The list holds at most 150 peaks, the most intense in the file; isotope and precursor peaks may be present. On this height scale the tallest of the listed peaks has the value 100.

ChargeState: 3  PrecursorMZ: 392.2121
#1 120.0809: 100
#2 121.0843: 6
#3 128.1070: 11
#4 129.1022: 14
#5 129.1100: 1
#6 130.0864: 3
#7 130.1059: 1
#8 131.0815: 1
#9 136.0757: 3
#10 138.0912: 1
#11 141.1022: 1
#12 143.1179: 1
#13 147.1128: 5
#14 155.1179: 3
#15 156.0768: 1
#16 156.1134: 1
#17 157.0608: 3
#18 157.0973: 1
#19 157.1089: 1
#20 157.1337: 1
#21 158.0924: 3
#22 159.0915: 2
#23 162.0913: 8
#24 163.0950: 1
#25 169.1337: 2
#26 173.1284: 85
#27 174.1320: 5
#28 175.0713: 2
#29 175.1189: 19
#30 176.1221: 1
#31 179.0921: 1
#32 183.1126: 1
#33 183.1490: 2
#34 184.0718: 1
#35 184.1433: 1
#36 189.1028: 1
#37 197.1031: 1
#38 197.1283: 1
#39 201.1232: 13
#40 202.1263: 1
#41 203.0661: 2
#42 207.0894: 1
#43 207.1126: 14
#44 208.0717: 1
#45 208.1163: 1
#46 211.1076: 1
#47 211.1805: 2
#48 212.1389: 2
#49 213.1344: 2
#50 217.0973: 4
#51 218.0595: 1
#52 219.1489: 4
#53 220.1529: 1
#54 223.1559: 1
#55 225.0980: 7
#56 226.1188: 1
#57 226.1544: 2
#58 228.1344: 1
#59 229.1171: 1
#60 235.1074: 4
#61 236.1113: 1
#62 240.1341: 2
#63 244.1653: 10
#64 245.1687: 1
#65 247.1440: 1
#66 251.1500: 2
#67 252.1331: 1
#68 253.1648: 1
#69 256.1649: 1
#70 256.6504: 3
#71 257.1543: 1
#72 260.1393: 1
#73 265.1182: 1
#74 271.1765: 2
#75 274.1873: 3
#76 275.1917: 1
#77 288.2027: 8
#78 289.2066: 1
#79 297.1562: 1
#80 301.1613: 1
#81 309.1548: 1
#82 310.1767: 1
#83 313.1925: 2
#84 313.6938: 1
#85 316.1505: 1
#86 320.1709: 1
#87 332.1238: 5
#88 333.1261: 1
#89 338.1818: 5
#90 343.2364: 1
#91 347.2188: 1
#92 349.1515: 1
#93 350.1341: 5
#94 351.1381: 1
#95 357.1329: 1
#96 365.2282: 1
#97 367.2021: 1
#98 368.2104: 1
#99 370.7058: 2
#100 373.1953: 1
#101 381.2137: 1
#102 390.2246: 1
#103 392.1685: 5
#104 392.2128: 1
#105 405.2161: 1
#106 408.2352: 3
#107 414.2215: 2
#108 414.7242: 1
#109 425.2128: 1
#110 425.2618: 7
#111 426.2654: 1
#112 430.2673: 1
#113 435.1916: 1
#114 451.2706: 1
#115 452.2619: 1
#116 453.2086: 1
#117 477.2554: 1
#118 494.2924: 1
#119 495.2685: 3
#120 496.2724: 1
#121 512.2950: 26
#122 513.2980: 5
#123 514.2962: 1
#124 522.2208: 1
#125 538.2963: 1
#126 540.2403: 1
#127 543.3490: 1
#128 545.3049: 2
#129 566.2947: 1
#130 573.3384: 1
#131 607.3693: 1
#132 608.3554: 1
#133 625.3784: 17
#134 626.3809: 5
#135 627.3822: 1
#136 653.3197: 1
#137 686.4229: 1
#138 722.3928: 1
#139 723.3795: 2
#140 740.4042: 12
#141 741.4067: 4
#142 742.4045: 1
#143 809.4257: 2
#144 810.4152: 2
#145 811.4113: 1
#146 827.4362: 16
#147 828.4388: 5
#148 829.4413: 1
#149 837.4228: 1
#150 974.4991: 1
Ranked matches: {"TVFSDISHLR": 0.99}
Modifications: none | Chemical formula: C52H83N15O16 | Calculated mass: 1173.6142 Da | Share of listed intensity explained: 78% | Cleavages seen: 8 of 9 | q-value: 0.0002 | Observed mass: 1173.614 Da | Order taken from the database: T1-V2
Identified fragments:
ion	m/z
imm(F)	120.0809
imm(F) M+1	121.0843
y1-18	157.1089
y1-17	158.0924
a2	173.1284
a2 M+1	174.1320
int SD-28	175.0713
y1	175.1189
y1 M+1	176.1221
b2-18	183.1126
int SH-28	197.1031
b2	201.1232
b2 M+1	202.1263
int SD	203.0661
int SH-18	207.0894
int FS-28	207.1126
int FS-28 M+1	208.1163
y3^2	213.1344
int FS-18	217.0973
int VF-28	219.1489
int VF-28 M+1	220.1529
int HL-28	223.1559
int SH	225.0980
int DI	229.1171
int FS	235.1074
int FS M+1	236.1113
int VF	247.1440
int HL	251.1500
y4^2	256.6504
y4^2 M+1	257.1543
y2-17	271.1765
y2	288.2027
y2 M+1	289.2066
y5^2	313.1925
y5^2 M+1	313.6938
int SDI	316.1505
int ISH-18	320.1709
int FSD-18	332.1238
int FSD-18 M+1	333.1261
int ISH	338.1818
int FSD	350.1341
int FSD M+1	351.1381
y6^2	370.7058
p^3	392.2128
y7-18^2	405.2161
y3-17	408.2352
y7^2	414.2215
y7^2 M+1	414.7242
y3	425.2618
y3 M+1	426.2654
int DISH	453.2086
y4-17	495.2685
y4-17 M+1	496.2724
y4	512.2950
y4 M+1	513.2980
y5-18	607.3693
y5-17	608.3554
y5	625.3784
y5 M+1	626.3809
y5 M+2	627.3822
y6-18	722.3928
y6-17	723.3795
y6	740.4042
y6 M+1	741.4067
y6 M+2	742.4045
y7-18	809.4257
y7-17	810.4152
y7-17 M+1	811.4113
y7	827.4362
y7 M+1	828.4388
y7 M+2	829.4413
y8	974.4991

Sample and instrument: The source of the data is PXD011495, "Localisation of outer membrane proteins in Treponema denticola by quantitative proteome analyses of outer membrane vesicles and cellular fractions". Derived from Treponema denticola ATCC 35405. Sample conditions: strain: ATCC 35405. Enzymatic digestion was performed using trypsin. For these measurements the instrument was Q Exactive.